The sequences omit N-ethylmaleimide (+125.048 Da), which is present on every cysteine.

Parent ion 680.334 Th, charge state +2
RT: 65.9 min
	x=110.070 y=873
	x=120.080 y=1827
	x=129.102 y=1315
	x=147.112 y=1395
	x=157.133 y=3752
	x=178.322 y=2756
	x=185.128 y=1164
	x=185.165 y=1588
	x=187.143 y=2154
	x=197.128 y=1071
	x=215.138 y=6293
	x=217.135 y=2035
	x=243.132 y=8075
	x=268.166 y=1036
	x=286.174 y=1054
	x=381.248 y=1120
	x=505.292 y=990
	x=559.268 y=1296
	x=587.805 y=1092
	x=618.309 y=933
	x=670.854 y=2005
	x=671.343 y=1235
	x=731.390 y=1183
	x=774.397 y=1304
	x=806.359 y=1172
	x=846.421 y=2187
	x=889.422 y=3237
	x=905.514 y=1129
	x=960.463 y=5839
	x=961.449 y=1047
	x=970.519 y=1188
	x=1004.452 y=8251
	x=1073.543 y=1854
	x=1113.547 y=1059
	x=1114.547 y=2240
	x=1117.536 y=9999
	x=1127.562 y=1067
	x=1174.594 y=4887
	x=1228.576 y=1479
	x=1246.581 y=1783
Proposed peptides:
1) LEIDDDGDNLLK - 99%
Modified residues: none
Explained intensity: 46%
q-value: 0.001
Neutral mass: 1358.653 Da
Order not shown by the fragments: D6-L11
Peak identities: y1 +K = 147.11, y7 = 774.40, y8 +D = 889.42, y9 +D = 1004.45, y10 +I = 1117.54, y10 2+ = 559.27, y11 +E = 1246.58, b2 +LE = 243.13, y1-H2O = 129.10, y11-H2O = 1228.58, a2 = 215.14

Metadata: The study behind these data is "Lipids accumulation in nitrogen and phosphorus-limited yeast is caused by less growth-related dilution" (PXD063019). Organisms in this study: Yarrowia lipolytica and Rhodotorula toruloides. The enzyme used for digestion was trypsin. Peptide fragmentation: HCD.